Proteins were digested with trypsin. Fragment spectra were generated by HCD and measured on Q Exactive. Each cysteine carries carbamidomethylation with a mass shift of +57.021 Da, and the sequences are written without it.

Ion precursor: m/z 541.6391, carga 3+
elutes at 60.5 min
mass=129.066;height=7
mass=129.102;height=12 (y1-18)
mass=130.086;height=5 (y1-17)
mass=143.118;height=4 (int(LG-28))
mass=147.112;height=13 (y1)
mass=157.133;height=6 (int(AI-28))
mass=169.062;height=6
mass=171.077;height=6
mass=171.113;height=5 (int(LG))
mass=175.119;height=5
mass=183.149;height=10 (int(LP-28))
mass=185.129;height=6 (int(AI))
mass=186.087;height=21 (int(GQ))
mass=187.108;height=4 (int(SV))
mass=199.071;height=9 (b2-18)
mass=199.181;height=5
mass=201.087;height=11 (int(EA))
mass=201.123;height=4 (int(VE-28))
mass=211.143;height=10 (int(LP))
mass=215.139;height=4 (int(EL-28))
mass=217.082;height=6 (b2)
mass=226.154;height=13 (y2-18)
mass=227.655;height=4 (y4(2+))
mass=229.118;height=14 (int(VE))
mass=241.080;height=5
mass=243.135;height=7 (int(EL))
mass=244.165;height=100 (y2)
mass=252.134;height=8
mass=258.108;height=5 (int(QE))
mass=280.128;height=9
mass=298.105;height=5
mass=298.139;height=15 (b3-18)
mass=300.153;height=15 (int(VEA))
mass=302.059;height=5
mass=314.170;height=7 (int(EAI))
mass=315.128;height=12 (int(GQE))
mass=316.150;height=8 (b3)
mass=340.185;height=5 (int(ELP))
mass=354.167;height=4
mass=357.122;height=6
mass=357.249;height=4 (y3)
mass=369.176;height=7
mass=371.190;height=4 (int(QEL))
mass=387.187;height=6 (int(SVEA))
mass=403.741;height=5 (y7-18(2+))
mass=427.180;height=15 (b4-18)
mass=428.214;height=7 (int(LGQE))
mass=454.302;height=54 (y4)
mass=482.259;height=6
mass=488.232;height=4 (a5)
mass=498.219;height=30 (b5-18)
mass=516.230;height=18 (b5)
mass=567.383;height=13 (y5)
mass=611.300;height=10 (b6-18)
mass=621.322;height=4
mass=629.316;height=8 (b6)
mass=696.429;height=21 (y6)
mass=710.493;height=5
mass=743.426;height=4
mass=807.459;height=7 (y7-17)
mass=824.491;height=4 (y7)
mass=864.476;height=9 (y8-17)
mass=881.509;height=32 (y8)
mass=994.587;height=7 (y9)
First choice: ESVEAILGQELPLPK, probability 99%
Chemical formula: C73H123N17O24; Calculated mass: 1621.8927 Da; Precursor mass error: +1.7 ppm; Share of listed intensity explained: 86%; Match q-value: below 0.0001; Precursor neutral mass: 1621.895 Da